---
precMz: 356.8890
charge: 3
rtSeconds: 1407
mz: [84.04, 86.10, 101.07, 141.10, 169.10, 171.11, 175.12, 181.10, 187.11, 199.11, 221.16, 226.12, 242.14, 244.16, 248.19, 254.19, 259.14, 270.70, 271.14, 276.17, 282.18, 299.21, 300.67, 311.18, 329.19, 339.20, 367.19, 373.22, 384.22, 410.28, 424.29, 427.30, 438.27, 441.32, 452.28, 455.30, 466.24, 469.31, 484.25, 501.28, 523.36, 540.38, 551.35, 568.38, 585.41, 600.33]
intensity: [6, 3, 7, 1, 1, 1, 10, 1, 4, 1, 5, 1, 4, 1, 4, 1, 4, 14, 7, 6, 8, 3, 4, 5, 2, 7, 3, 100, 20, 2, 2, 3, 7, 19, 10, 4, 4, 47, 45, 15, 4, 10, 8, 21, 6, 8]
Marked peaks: 175.12: y1, 276.17: y2, 373.22: y3, 187.11: y3++, 501.28: y4, 171.11: b1, 299.21: b2, 469.31: b4, 568.38: b5, 259.14: y2-NH3, 484.25: y4-NH3, 242.14: y4-H2O++, 282.18: b2-NH3, 141.10: b2-H2O++, 339.20: b3-NH3, 452.28: b4-NH3, 551.35: b5-NH3, 441.32: a4, 540.38: a5, 181.10: PT-H2O internal, 199.11: PT internal, 226.12: QP internal, 438.27: LVQP internal, 84.04: immonium Q-NH3, 86.10: immonium L/I, 101.07: immonium Q
Top candidate: (cam)-IKGLVQPTR (prob. 70%) or IK(cam)GLVQPTR (prob. 20%)
The site of the modification is ambiguous.
Protein: Glutathione S-transferase class-mu 26 kDa isozyme (P08515); Position in protein: 10-18; Precursor neutral mass: 1067.645 Da

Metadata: The specimen is from Solanum tuberosum. Recorded for this sample: material: recombinant protein (GST-StBPA) in vitro kinase reaction; treatment: MBP-StBAK1 kinase domain. Enzyme used for proteolysis: trypsin. Acquisition instrument: Q Exactive.